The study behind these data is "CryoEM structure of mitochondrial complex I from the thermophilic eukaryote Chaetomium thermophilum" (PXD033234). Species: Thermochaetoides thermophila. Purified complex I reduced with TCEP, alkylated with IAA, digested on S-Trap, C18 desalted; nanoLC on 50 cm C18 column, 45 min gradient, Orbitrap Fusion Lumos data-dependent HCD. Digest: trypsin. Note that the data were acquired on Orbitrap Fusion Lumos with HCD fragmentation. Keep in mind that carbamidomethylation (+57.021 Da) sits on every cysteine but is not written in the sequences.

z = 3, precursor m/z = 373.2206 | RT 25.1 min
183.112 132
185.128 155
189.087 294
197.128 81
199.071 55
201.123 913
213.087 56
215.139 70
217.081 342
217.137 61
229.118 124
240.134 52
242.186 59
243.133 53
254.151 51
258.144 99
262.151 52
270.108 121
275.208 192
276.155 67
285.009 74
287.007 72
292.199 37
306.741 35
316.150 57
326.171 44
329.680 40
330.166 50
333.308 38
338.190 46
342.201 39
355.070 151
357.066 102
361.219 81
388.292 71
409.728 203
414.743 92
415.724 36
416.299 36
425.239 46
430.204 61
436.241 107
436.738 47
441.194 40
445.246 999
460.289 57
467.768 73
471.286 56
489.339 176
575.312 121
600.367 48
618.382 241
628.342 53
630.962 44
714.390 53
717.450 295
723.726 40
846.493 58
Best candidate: LASEVETLKK
Match confidence: 99%
Precursor error: +0.8 ppm | Share of listed intensity explained: 20% | Bond coverage: 7 of 9 | Source protein: Coronin (CTHT_0070970, G0SFI7) | Precursor neutral mass: 1116.640 Da | Order taken from the database: L1-A2
Matched peaks: 185.128: b(2), 254.151: b(3)-H2O, 275.208: y(2), 388.292: y(3), 414.743: y(7)-H2O²⁺, 489.339: y(4), 600.367: y(5)-H2O, 618.382: y(5), 717.450: y(6), 846.493: y(7)